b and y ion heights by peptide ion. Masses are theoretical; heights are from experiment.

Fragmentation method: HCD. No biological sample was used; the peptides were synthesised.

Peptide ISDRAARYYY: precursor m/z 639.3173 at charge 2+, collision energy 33
182.08	32	y1
201.12	10	b2
345.14	18	y2
385.72	43	b7^2
467.25	15	b8^2
472.25	10	b4
481.75	100	y7^2
539.26	9	y8^2
548.78	34	b9^2
582.78	11	y9^2
614.33	7	b6
664.31	5	y4
735.35	15	y5
806.38	30	y6

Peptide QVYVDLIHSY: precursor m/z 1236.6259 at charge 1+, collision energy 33
228.13	20	b2
269.11	5	y2
391.20	23	b3
406.17	100	y3
490.27	8	b4
519.26	17	y4
605.29	34	b5
632.34	12	y5
718.38	42	b6
747.37	14	y6
831.46	13	b7
846.44	6	y7
968.52	20	b8
1009.50	7	y8
1055.55	17	b9

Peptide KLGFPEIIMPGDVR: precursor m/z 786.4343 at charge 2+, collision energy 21
175.12	9	y1
242.19	5	b2
274.19	100	y2
446.28	30	b4
722.39	6	y13^2
787.41	82	y7
1029.58	8	b9
1126.59	50	y10
1298.68	63	b12
1330.68	6	y12

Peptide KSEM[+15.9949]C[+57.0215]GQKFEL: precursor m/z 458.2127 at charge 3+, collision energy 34
132.10	100	y1
173.09	1	b3^2
216.13	7	b2
246.61	7	b4^2
261.14	2	y2
326.63	1	b5^2
345.18	15	b3
355.14	1	b6^2
408.21	1	y3
419.17	1	b7^2
483.21	2	b8^2
492.21	10	b4
536.31	7	y4
556.75	20	b9^2
621.27	14	b10^2
652.24	3	b5
664.37	2	y5
709.26	5	b6
721.39	2	y6
837.32	18	b7
965.42	3	b8

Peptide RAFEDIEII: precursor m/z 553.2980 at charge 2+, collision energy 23
132.10	19	y1
245.19	18	y2
366.69	5	b6^2
431.21	16	b7^2
487.75	7	b8^2
619.28	7	b5
732.37	13	b6
861.41	100	b7
974.49	32	b8

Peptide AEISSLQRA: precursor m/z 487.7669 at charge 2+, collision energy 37
201.09	46	b2
244.15	1	y4^2
246.16	4	y2
314.17	2	b3
331.19	1	y6^2
374.21	10	y3
401.20	1	b4
487.30	11	y4
574.33	31	y5
601.32	1	b6
661.36	100	y6
774.45	44	y7
885.48	2	b8
903.49	2	y8